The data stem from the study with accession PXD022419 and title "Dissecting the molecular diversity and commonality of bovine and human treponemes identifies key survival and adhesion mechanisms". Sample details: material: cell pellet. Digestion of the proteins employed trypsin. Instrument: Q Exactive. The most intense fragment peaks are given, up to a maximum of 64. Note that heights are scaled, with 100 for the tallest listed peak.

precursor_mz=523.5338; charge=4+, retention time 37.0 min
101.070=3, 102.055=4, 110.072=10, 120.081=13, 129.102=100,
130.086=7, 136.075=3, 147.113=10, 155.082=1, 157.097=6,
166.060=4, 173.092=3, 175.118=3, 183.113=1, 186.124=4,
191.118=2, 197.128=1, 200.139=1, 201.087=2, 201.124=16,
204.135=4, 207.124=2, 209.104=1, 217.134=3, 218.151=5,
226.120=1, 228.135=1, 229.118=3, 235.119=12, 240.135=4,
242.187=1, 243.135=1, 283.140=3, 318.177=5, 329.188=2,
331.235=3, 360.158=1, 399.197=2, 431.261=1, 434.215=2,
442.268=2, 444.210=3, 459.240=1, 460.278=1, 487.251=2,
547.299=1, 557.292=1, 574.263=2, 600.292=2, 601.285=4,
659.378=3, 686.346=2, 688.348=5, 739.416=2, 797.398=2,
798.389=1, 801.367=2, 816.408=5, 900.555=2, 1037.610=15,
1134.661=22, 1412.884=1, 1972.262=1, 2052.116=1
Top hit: GVAEKDLEDPHAQIKELAK - almost certain, 99%
Modifications: none; Molecular formula: C91H151N25O31; Precursor error: +2.5 ppm; Share of listed intensity explained: 72%; Cleavages seen: 11 of 18; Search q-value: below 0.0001; Protein match: ABC transporter, substrate-binding protein, family 3 (FUT82_03680, A0A0B7GX12); Position in protein: 169-187
Ions assigned: imm Q at 101.07, imm E at 102.06, imm H at 110.07, a2 at 129.10, y1-NH3 at 130.09, y1 at 147.11, b2 at 157.10, int(AE-CO) at 173.09, a3 at 200.14, int(AE) at 201.09, y2-NH3 at 201.12, int(PH-CO) at 207.12, int(HA) at 209.10, y2 at 218.15, b3 at 228.14, int(DL) at 229.12, int(PH) at 235.12, int(IK) at 242.19, b5++ at 243.14, y3 at 331.24, int(PHAQ) at 434.22, y4-H2O at 442.27, int(AEKD) at 444.21, y4 at 460.28, int(PHAQI) at 547.30, b6 at 600.29, y8 at 900.56, y9 at 1037.61, y10 at 1134.66